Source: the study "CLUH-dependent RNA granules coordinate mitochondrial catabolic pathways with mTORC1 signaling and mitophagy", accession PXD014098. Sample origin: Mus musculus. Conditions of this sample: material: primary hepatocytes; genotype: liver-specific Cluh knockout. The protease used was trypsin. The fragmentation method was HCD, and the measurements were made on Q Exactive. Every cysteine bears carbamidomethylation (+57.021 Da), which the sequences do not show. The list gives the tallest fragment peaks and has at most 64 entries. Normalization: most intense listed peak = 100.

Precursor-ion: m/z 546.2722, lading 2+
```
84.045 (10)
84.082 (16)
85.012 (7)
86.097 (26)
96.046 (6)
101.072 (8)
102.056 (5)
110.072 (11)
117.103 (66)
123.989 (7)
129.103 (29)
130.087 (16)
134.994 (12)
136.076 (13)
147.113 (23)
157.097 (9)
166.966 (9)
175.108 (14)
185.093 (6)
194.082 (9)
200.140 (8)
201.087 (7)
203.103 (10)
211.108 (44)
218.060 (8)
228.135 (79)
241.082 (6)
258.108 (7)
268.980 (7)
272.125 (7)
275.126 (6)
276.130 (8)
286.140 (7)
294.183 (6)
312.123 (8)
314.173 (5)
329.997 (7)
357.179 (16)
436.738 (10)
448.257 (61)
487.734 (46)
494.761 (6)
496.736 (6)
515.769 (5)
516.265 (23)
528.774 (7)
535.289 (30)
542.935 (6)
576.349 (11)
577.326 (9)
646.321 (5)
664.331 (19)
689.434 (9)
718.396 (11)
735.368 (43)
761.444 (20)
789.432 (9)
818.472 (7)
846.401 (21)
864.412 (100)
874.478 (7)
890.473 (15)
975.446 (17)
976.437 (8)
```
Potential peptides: {"VQEAESPGFK": "99%"}
PTMs: none; Chemical formula: C48H74N12O17; Theoretical neutral mass: 1090.5295 Da; Precursor error: +0.3 ppm; Intensity explained: 60%; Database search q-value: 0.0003; Organism: Mus musculus; Stretches of unproven order: P7-G8
Fragment annotation: 84.045 -> imm. E-H2O | 84.082 -> imm. K-NH3 | 101.072 -> imm. Q | 102.056 -> imm. E | 129.103 -> y1-H2O+ | 130.087 -> y1-NH3+ | 147.113 -> y1+ | 157.097 -> internal-SP-CO | 185.093 -> internal-SP | 200.140 -> a2+ | 201.087 -> internal-EA | 211.108 -> b2-NH3+ | 228.135 -> b2+ | 258.108 -> internal-QE | 294.183 -> y2+ | 357.179 -> b3+ | 448.257 -> y4+ | 487.734 -> y9-H2O++ | 496.736 -> y9++ | 535.289 -> y5+ | 646.321 -> y6-H2O+ | 664.331 -> y6+ | 735.368 -> y7+ | 846.401 -> y8-H2O+ | 864.412 -> y8+ | 975.446 -> y9-NH3+